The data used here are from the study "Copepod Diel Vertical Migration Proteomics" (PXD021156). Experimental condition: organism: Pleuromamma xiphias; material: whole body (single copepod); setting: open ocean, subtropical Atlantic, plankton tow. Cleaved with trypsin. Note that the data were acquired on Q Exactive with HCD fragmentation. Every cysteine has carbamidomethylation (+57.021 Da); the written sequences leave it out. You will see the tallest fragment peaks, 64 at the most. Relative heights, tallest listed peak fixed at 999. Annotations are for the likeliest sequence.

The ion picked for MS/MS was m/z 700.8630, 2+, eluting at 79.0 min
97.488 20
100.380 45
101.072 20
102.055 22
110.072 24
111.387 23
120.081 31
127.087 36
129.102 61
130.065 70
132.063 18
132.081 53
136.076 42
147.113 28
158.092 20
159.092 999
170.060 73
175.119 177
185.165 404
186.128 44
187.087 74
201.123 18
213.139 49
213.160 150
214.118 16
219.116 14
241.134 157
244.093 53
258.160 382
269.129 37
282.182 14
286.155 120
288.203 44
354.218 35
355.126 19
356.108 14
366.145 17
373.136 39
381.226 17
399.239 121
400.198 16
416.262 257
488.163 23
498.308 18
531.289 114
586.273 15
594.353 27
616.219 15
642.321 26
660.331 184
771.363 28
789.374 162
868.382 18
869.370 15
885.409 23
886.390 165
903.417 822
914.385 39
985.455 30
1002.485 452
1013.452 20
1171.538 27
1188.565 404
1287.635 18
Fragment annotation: 175.119: y1+ +R | 288.203: y2+ +I | 416.262: y3+ +Q | 531.289: y4+ +D | 660.331: y5+ +E | 789.374: y6+ +E | 903.417: y7+ +N | 1002.485: y8+ +V | 1188.565: y9+ +W | 1287.635: y10+ +V | 213.160: b2+ +LV | 399.239: b3+ +W | 498.308: b4+ +V | 985.455: b8+ | 158.092: y1-NH3+ | 642.321: y5-H2O+ | 771.363: y6-H2O+ | 885.409: y7-H2O+ | 886.390: y7-NH3+ | 1171.538: y9-NH3+ | 586.273: y9-NH3++ | 381.226: b3-H2O+ | 185.165: a2+ | 214.118: int VN | 244.093: int NE | 258.160: int VW-CO | 286.155: int VW | 355.126: int NEE-H2O | 373.136: int NEE | 400.198: int WVN | 488.163: int NEED | 101.072: imm Q | 102.055: imm E | 159.092: imm W
Top candidate: LVWVNEEDQIR, very low, 35%; LVWVNEEDQLR, very low, 30%; IVWVNEEDQLR, very low, 30%
I/L variants: identical fragment masses.
Observed mass: 1399.711 Da